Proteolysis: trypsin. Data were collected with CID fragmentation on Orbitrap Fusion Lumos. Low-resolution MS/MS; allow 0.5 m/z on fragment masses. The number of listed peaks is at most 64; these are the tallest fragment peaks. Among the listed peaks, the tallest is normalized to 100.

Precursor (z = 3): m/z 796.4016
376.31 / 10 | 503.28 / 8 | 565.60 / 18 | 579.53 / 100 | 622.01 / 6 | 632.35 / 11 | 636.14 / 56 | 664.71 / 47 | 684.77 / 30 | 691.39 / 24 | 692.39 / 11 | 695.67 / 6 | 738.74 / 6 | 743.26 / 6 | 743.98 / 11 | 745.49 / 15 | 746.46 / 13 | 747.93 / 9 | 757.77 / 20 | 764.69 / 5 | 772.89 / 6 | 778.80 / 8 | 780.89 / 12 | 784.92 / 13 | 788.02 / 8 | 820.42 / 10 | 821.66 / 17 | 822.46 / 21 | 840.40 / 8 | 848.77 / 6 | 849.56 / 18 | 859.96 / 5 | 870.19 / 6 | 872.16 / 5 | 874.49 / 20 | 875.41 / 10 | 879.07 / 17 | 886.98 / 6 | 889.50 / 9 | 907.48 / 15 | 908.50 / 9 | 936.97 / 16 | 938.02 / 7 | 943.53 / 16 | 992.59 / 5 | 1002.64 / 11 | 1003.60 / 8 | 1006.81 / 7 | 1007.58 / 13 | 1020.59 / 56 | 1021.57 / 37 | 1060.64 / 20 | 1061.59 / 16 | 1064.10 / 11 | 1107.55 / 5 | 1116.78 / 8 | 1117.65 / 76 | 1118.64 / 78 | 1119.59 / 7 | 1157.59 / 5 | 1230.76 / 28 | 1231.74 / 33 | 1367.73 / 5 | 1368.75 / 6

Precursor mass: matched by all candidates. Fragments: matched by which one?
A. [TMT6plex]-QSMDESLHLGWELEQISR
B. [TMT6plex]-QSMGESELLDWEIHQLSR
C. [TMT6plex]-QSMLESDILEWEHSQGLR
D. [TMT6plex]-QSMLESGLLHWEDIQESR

Which one? A, [TMT6plex]-QSMDESLHLGWELEQISR.

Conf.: 0.99
What each peak is: [(503.28, "y4"), (579.53, "b8(2+)"), (632.35, "y5"), (636.14, "b9(2+)"), (664.71, "b10(2+)"), (684.77, "y11(2+)"), (691.39, "b4"), (692.39, "b4 M+1"), (745.49, "y6"), (757.77, "b11(2+)"), (820.42, "b5"), (874.49, "y7"), (875.41, "y7 M+1"), (889.50, "b6-18"), (907.48, "b6"), (908.50, "b6 M+1"), (992.59, "a7"), (1002.64, "b7-18"), (1020.59, "b7"), (1021.57, "b7 M+1"), (1060.64, "y8"), (1061.59, "y8 M+1"), (1117.65, "y9"), (1157.59, "b8"), (1230.76, "y10"), (1367.73, "y11")]